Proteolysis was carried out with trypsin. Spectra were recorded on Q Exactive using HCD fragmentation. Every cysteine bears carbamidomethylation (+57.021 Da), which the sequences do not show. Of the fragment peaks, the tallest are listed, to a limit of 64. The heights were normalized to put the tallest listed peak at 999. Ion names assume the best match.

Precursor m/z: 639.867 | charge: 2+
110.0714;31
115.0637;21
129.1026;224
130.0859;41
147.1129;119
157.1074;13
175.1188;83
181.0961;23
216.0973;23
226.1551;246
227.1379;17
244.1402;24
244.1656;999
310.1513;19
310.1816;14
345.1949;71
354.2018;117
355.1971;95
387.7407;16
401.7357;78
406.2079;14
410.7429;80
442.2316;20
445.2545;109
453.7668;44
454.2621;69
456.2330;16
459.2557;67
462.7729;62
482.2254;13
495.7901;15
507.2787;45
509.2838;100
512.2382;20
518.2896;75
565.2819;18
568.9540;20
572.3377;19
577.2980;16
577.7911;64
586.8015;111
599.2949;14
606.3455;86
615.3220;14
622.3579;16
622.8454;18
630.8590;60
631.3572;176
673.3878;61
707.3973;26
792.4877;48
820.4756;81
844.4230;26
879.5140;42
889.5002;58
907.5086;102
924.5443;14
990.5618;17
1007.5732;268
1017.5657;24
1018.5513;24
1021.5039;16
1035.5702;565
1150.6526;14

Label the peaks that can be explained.
147.1129: y1
244.1656: y2
459.2557: y4
572.3377: y5
673.3878: y6
507.2787: b4
606.3455: b5
707.3973: b6
354.2018: b6(2+)
820.4756: b7
410.7429: b7(2+)
907.5086: b8
454.2621: b8(2+)
1035.5702: b9
518.2896: b9(2+)
129.1026: y1-H2O
130.0859: y1-NH3
226.1551: y2-H2O
227.1379: y2-NH3
355.1971: y3-NH3
442.2316: y4-NH3
345.1949: b6-H2O(2+)
401.7357: b7-H2O(2+)
889.5002: b8-H2O
445.2545: b8-H2O(2+)
1017.5657: b9-H2O
1018.5513: b9-NH3
509.2838: b9-H2O(2+)
792.4877: a7
879.5140: a8
1007.5732: a9
630.8590: precursor-H2O(2+)
631.3572: precursor-NH3(2+)
216.0973: int(SQ)
110.0714: immonium H

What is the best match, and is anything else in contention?
* RVNHVTLSQPK [99%]

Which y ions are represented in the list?
y1, y2, y4, y5 and y6.

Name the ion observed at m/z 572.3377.
Assignment for m/z 572.3377: y5, i.e. the last 5 residues (LSQPK), charge 1+.

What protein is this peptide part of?
Beta-2-microglobulin (B2M, P61769), residues 101 to 111.